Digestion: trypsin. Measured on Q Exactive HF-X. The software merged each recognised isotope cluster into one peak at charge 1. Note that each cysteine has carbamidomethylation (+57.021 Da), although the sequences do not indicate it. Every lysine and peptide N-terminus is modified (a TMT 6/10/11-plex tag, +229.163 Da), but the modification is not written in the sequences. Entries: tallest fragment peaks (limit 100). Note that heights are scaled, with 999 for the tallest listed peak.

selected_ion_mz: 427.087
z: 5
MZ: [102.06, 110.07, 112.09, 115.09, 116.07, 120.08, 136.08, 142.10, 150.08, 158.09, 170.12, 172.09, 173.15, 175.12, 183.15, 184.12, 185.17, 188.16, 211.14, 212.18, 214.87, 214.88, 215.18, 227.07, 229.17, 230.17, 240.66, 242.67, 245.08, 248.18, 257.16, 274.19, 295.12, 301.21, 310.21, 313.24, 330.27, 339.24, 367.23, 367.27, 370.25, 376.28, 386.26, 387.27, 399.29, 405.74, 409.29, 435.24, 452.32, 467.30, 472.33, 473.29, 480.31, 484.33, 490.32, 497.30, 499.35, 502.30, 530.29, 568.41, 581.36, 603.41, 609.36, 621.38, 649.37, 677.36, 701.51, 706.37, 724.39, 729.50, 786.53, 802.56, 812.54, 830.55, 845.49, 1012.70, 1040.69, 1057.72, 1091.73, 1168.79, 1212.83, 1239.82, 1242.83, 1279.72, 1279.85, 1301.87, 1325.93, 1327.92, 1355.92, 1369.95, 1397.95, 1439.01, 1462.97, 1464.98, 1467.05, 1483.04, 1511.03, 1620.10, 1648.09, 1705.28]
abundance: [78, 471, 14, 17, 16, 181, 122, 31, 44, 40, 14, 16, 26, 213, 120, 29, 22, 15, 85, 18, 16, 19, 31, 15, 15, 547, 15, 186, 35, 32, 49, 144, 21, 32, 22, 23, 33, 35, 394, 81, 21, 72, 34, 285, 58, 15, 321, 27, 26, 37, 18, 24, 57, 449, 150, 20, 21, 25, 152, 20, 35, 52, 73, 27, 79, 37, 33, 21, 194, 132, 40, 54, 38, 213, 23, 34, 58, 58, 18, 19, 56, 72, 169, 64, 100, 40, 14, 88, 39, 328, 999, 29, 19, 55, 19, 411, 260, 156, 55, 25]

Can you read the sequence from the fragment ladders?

The precursor's neutral mass is 2130.399 Da, given m/z 427.087 and charge 5+.

y-ion ladder, read starting at the C-terminus, from H2O plus a proton (19.018):
y1 175.12: +156.10 = R
y2 274.19: +99.07 = V
y3 387.27: +113.08 = L/I
y4 484.33: +97.06 = P
y5 621.38: +137.05 = H
y7 1091.73: +470.35 = a gap, perhaps K(+229.16) + L/I
y9 1301.87: +210.14 = a gap, perhaps L/I + P
Final y -> MH+: 829.54 = a gap that this step does not resolve

b ions, from the N-terminus, starting at a proton (1.007):
b1 301.21: +300.20 = A with the terminal +229.16
b3 729.50: +428.29 = a gap, perhaps A + K(+229.16)
b4 830.55: +101.05 = T
b6 1040.69: +210.14 = a gap, perhaps L/I + P
b7 1397.95: +357.26 = K(+229.16)
b8 1511.03: +113.08 = L/I
b9 1648.09: +137.06 = H

From these steps alone: A[gap 428.29]T[gap 210.14]KLHPLVR. L stands for leucine or isoleucine, which have the same mass.

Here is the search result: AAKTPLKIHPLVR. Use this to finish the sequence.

428.29 Da is AK[+229.1629], whose residues add up to 428.295.
210.14 Da is PL, whose residues add up to 210.137.
Its calculated mass is 2130.397 Da, and the precursor gives 2130.399.

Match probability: 99%
Marked peaks: 175.12 -> y1 | 274.19 -> y2 | 387.27 -> y3 | 484.33 -> y4 | 242.67 -> y4^2 | 621.38 -> y5 | 1091.73 -> y7 | 1301.87 -> y9 | 301.21 -> b1 | 729.50 -> b3 | 830.55 -> b4 | 1040.69 -> b6 | 1397.95 -> b7 | 1511.03 -> b8 | 1648.09 -> b9 | 158.09 -> y1-NH3 | 257.16 -> y2-NH3 | 370.25 -> y3-NH3 | 467.30 -> y4-NH3 | 812.54 -> b4-H2O | 701.51 -> a3 | 802.56 -> a4 | 1012.70 -> a6 | 1369.95 -> a7 | 1483.04 -> a8 | 1620.10 -> a9 | 183.15 -> internal PL-CO | 211.14 -> internal PL | 310.21 -> internal PLV | 568.41 -> internal PLK | 110.07 -> immonium H | 112.09 -> immonium R-NH3 | 230.17 -> tag ion